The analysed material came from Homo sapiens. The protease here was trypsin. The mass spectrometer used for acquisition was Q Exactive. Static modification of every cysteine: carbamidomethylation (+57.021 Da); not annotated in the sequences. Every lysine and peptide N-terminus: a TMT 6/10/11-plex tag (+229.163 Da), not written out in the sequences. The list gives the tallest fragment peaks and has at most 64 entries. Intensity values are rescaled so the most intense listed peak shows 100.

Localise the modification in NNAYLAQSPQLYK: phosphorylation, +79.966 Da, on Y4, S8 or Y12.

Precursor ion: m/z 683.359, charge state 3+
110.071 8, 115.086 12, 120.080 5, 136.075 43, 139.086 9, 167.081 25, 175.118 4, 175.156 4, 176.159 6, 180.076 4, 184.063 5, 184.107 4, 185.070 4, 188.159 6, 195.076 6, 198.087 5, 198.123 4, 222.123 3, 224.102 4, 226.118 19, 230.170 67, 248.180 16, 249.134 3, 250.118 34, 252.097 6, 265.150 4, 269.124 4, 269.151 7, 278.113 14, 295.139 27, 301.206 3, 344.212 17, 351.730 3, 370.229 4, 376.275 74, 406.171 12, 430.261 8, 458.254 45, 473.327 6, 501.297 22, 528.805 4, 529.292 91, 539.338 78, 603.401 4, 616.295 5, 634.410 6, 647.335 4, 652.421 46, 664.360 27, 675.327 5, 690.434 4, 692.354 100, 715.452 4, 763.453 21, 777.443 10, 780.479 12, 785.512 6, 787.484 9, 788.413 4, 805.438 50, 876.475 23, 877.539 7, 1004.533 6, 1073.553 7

The answer is S8, corresponding to NNAYLAQS(+79.97)PQLYK. Localization to S8 is in line with b(4) at 692.354, b(5) at 805.438 and b(6) at 876.475; localization to Y4 is not. There is a fit between y(2) at 539.338, y(3) at 652.421 and y(4) at 780.479 and S8, and none between y(2) at 539.338, y(3) at 652.421 and y(4) at 780.479 and Y12.

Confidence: high
Peak assignments: 136.075 [Imm-Y] | 198.123 [int PQ-CO] | 226.118 [int PQ] | 230.170 [cleaved tag] | 344.212 [b(1)] | 376.275 [y(1)] | 430.261 [a(2)] | 458.254 [b(2)] | 501.297 [a(3)] | 529.292 [b(3)] | 539.338 [y(2)] | 634.410 [y(3)-H2O] | 652.421 [y(3)] | 664.360 [a(4)] | 675.327 [b(4)-NH3] | 692.354 [b(4)] | 763.453 [y(4)-NH3] | 777.443 [a(5)] | 780.479 [y(4)] | 788.413 [b(5)-NH3] | 805.438 [b(5)] | 876.475 [b(6)] | 877.539 [y(5)] | 1004.533 [b(7)] | 1073.553 [b(8)-H3PO4]